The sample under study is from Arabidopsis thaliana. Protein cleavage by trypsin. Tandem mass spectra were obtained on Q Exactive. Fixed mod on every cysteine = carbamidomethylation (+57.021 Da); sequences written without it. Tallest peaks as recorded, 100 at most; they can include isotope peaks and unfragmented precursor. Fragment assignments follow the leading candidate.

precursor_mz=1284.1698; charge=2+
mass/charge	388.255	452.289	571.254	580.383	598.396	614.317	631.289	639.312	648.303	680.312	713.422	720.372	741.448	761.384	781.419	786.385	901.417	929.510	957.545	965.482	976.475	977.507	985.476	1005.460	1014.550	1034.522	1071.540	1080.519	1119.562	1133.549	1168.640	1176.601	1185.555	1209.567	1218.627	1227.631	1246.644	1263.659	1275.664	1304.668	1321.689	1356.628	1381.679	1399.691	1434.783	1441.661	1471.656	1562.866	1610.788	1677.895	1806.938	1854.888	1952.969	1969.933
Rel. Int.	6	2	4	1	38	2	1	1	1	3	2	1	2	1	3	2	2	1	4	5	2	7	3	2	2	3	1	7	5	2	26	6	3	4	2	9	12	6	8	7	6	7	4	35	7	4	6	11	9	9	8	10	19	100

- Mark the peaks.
  * 388.255 = y4
* 452.289 = internal PLGLA
* 571.254 = internal PGGPFD
* 598.396 = y6
* 614.317 = b6
* 713.422 = y7
* 761.384 = b7
* 957.545 = y9
* 976.475 = b18-H2O²⁺
* 977.507 = y18²⁺
* 985.476 = b18²⁺
* 1005.460 = b9
* 1014.550 = y10
* 1133.549 = b10
* 1168.640 = y12
* 1218.627 = y23-H2O²⁺
* 1227.631 = y23²⁺
* 1246.644 = b11
* 1275.664 = precursor-NH3²⁺
* 1304.668 = y13-NH3
* 1321.689 = y13
* 1381.679 = b12-H2O
* 1399.691 = b12
* 1434.783 = y14
* 1562.866 = y15
* 1610.788 = b15
* 1677.895 = y16
* 1806.938 = y17
* 1854.888 = b17
* 1969.933 = b18

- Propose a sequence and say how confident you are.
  {"ITNGLDFEDKLH(+15.99)PGGPFDPLGLAK": 0.90}

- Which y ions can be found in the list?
  y4, y6, y7, y9, y10, y12, y13, y14, y15, y16, y17, y18 and y23.